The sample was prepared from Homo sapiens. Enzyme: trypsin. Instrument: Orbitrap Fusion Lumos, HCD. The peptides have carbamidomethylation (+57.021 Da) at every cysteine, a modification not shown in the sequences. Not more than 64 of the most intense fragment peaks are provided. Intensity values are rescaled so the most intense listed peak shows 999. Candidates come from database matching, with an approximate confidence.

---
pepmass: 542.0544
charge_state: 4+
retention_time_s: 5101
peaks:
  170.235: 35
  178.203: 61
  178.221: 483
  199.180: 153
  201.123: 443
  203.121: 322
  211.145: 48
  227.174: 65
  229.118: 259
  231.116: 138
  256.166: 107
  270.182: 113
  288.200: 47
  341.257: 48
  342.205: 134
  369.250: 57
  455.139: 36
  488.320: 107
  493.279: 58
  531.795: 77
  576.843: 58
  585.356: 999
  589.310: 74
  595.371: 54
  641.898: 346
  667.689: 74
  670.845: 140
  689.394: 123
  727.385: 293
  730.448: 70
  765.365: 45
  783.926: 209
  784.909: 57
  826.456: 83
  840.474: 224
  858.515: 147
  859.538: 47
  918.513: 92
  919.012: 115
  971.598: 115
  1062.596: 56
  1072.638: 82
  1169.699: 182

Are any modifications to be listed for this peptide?
No modifications to list.

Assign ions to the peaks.
201.12 -> y(2)-NH3 | 203.12 -> a(2) | 231.12 -> b(2) | 256.17 -> internal-VGV | 270.18 -> internal-GVI | 369.25 -> internal-VGVI | 493.28 -> y(5) | 531.80 -> y(10) 2+ | 589.31 -> y(11) 2+ | 670.85 -> y(12) 2+ | 689.39 -> y(7) | 727.39 -> y(13) 2+ | 783.93 -> y(14) 2+ | 826.46 -> y(8) | 840.47 -> y(15) 2+ | 918.51 -> y(17) 2+ | 919.01 -> y(17) 2+ M+1 | 1062.60 -> y(10)

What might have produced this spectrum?
VMVGVIILYDHVHPVGAFAK
Confidence in the match: 0.99

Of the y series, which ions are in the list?
y5, y7, y8, y10, y11, y12, y13, y14, y15 and y17.

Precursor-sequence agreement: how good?
Using the theoretical m/z of 542.0540, one obtains an error of +0.8 ppm.

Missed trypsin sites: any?
No missed cleavages.

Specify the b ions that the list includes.
b2.